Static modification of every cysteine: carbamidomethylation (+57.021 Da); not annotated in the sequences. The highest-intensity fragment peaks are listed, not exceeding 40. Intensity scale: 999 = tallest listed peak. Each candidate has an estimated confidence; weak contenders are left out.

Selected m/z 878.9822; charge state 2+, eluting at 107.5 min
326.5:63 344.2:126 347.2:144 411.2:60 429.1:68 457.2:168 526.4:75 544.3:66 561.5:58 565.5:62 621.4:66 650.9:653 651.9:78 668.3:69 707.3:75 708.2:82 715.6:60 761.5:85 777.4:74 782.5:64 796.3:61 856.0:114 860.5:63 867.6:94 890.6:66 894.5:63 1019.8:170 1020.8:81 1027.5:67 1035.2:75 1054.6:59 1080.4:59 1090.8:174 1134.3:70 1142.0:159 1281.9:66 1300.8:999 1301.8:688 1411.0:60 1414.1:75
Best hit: EDVLPLAEDITTILSK - 90%
Mods: none; Formula: C78H133N17O28; Share of listed intensity explained: 67%; Cleavages seen: 7 of 15; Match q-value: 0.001; Protein: Vitamin D-binding protein (GC, Q3MHN5); Specificity: one end was not made by the enzyme; Residues whose order the peaks leave open: E1-V3, P5-L6, D9-T11, T12-I13, L14-K16
Fragment assignments: 347.2 -> y3 | 561.5 -> y5 | 890.6 -> y8 | 1019.8 -> y9 | 1090.8 -> y10 | 1300.8 -> y12 | 650.9 -> y12++ | 1414.1 -> y13 | 344.2 -> b3 | 457.2 -> b4 | 867.6 -> b8 | 1411.0 -> b13 | 526.4 -> a5 | 1020.8 -> y9 iso1 | 1301.8 -> y12 iso1

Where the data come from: The sample under study is from Grouper iridovirus. Recorded for this sample: strain: grouper kidney (GK) cell line; material: culture supernatant (secretome); treatment: Grouper iridovirus infection; dose: MOI 0.1; time: 24 hours post infection; extract: 0.1 µm filtered, 3 kDa concentrated supernatant proteins. The proteins underwent trypsin digestion. Data were collected with CID fragmentation on LTQ Orbitrap Velos. Fragments were measured at unit resolution, so match them within 0.5 m/z.